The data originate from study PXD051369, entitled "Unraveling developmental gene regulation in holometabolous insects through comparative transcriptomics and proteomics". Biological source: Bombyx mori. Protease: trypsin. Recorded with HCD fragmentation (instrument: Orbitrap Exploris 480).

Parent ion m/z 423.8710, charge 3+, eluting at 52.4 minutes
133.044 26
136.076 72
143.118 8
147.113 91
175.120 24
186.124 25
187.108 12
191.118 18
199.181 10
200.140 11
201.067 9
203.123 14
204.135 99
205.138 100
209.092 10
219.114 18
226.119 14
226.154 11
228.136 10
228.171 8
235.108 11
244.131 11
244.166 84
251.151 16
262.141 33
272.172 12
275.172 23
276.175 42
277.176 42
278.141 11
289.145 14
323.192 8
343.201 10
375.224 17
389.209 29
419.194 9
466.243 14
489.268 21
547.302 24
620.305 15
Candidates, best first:
1. VKDFC(cam)MNLDK - 99%
PTMs: carbamidomethylation on C5
Molecular formula: C54H88N14O17S2
Theoretical neutral mass: 1268.5893 Da
Precursor error: +1.4 ppm
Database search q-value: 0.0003
Residues whose order the peaks leave open: V1-K2, F4-C5
Peak annotations:
133.044 26 immonium C(cam)
136.076 72 ?
143.118 8 ?
147.113 91 y1
175.120 24 ?
186.124 25 ?
187.108 12 ?
191.118 18 ?
199.181 10 ?
200.140 11 ?
201.067 9 ?
203.123 14 ?
204.135 99 ?
205.138 100 ?
209.092 10 ?
219.114 18 ?
226.119 14 ?
226.154 11 ?
228.136 10 ?
228.171 8 b2
235.108 11 ?
244.131 11 y2-H2O
244.166 84 ?
251.151 16 ?
262.141 33 y2
272.172 12 ?
275.172 23 ?
276.175 42 ?
277.176 42 ?
278.141 11 ?
289.145 14 ?
323.192 8 ?
343.201 10 b3
375.224 17 y3
389.209 29 ?
419.194 9 ?
466.243 14 ?
489.268 21 y4
547.302 24 ?
620.305 15 y5